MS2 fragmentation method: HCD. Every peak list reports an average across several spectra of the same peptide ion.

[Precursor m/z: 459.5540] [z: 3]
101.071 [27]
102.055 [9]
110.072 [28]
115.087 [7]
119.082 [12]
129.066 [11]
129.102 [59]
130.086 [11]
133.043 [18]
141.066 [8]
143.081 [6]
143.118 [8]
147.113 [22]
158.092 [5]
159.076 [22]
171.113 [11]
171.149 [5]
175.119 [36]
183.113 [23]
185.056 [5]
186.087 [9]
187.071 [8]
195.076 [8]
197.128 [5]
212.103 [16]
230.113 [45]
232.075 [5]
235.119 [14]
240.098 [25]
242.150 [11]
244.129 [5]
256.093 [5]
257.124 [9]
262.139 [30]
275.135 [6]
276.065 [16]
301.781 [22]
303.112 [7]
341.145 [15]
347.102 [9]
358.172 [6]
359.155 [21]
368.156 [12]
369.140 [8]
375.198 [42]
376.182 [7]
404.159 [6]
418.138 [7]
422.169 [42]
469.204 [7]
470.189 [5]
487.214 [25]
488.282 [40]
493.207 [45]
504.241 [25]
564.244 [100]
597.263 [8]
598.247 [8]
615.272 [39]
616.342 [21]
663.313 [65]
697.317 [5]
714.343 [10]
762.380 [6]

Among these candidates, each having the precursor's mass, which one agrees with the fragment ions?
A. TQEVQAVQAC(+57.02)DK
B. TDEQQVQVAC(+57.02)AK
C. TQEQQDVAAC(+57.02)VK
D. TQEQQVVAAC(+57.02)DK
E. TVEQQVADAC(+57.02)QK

Answer: D, TQEQQVVAAC(+57.02)DK. Ion types: b and y; matched: 6 for A, 1 for B, 6 for C, 12 for D and 1 for E.

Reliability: 99%
Peak annotations: 101.071 [Q immonium], 102.055 [E immonium], 115.087 [internal AA-CO], 129.102 [y1-H2O], 130.086 [y1-NH3], 133.043 [C(cam) immonium], 143.081 [internal AA], 143.118 [internal VA-CO], 147.113 [y1], 171.113 [internal VA], 212.103 [b2-H2O], 230.113 [b2], 232.075 [internal AC(+57.02)], 242.150 [internal VAA], 244.129 [y2-H2O], 257.124 [internal QQ], 262.139 [y2], 276.065 [internal C(+57.02)D], 303.112 [internal AAC(+57.02)], 341.145 [b3-H2O], 347.102 [internal AC(+57.02)D], 359.155 [b3], 404.159 [y3-H2O], 418.138 [internal AAC(+57.02)D], 422.169 [y3], 469.204 [b4-H2O], 470.189 [b4-NH3], 487.214 [b4], 493.207 [y4], 564.244 [y5], 597.263 [b5-H2O], 598.247 [b5-NH3], 615.272 [b5], 663.313 [y6], 697.317 [b6-NH3], 714.343 [b6], 762.380 [y7]